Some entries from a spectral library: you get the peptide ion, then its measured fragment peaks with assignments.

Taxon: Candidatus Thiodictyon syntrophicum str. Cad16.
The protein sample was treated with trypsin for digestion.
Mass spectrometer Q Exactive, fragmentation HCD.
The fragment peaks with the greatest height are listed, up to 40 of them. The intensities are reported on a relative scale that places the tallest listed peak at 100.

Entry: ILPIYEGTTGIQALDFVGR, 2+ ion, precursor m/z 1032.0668
m/z 136.075 (12) (immonium Y)
m/z 183.149 (74) (int(LP-CO))
m/z 199.181 (22) (a2)
m/z 200.139 (16)
m/z 211.144 (60) (int(LP))
m/z 227.175 (17) (b2)
m/z 232.140 (28) (y2)
m/z 293.113 (10) (int(YE))
m/z 324.228 (20) (b3)
m/z 331.208 (15) (y3)
m/z 343.161 (15)
m/z 374.208 (35) (int(PIY))
m/z 406.196 (4) (int(IYE))
m/z 475.255 (4) (int(LDFV))
m/z 478.276 (49) (y4)
m/z 503.250 (28) (int(PIYE))
m/z 560.269 (5) (int(PIYEG))
m/z 593.303 (26) (y5)
m/z 616.332 (5)
m/z 643.306 (5)
m/z 661.320 (5) (int(PIYEGT))
m/z 706.389 (17) (y6)
m/z 744.353 (6)
m/z 777.427 (28) (y7)
m/z 888.465 (11) (y8-NH3)
m/z 901.472 (4)
m/z 905.483 (42) (y8)
m/z 909.973 (6) (y17-H2O++)
m/z 918.979 (31) (y17++)
m/z 932.476 (14)
m/z 1018.571 (13) (y9)
m/z 1075.590 (55) (y10)
m/z 1176.639 (49) (y11)
m/z 1277.684 (22) (y12)
m/z 1334.707 (100) (y13)
m/z 1463.743 (45) (y14)
m/z 1609.804 (5)
m/z 1626.812 (56) (y15)
m/z 1740.893 (4)
m/z 1836.965 (5) (y17)
Probability: 0.99

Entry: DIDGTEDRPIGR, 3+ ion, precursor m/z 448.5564
m/z 136.075 (5)
m/z 141.102 (8)
m/z 149.023 (27)
m/z 156.102 (11)
m/z 167.034 (3)
m/z 167.082 (3)
m/z 175.119 (12) (y1)
m/z 183.113 (6)
m/z 201.114 (3)
m/z 201.123 (100) (a2)
m/z 202.107 (3)
m/z 215.139 (7)
m/z 226.118 (2)
m/z 229.118 (10) (b2)
m/z 232.140 (2) (y2)
m/z 299.693 (33) (y5++)
m/z 357.207 (10) (y6++)
m/z 362.025 (7)
m/z 382.245 (2)
m/z 413.201 (2)
m/z 417.210 (3)
m/z 421.729 (2) (y7++)
m/z 430.227 (9)
m/z 442.278 (14) (y4)
m/z 450.247 (10)
m/z 472.251 (3) (y8++)
m/z 474.267 (5)
m/z 500.762 (74) (y9++)
m/z 549.270 (6) (y10-H2O++)
m/z 549.767 (9) (y10-NH3++)
m/z 558.276 (92) (y10++)
m/z 603.309 (7)
m/z 652.305 (15)
m/z 695.370 (2)
m/z 696.377 (9) (y6-NH3)
m/z 769.384 (2)
m/z 781.346 (2)
m/z 825.423 (3) (y7-NH3)
m/z 996.391 (2)
m/z 1371.737 (2)
Probability: 0.99

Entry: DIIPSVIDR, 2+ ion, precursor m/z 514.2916
m/z 120.081 (4)
m/z 141.102 (1)
m/z 154.123 (6)
m/z 157.097 (1) (int(PS-CO))
m/z 166.086 (2)
m/z 167.082 (2) (int(PS-H2O))
m/z 171.149 (18)
m/z 175.119 (18) (y1)
m/z 185.092 (6) (int(PS))
m/z 201.123 (66) (a2)
m/z 219.149 (2)
m/z 229.118 (41) (b2)
m/z 247.145 (1)
m/z 249.123 (3)
m/z 266.150 (4) (int(PSV-H2O))
m/z 267.134 (5)
m/z 284.160 (4) (int(PSV))
m/z 290.147 (1) (y2)
m/z 307.238 (4)
m/z 324.265 (12)
m/z 342.202 (1) (b3)
m/z 343.695 (29) (y6++)
m/z 369.249 (2)
m/z 386.203 (1) (y3-NH3)
m/z 400.238 (1) (y7++)
m/z 403.230 (7) (y3)
m/z 437.249 (1)
m/z 477.379 (2)
m/z 495.391 (6)
m/z 502.297 (6) (y4)
m/z 512.270 (2) (int(PSVID))
m/z 589.331 (18) (y5)
m/z 668.373 (5) (y6-H2O)
m/z 669.357 (4) (y6-NH3)
m/z 686.383 (100) (y6)
m/z 799.468 (11) (y7)
Probability: 0.99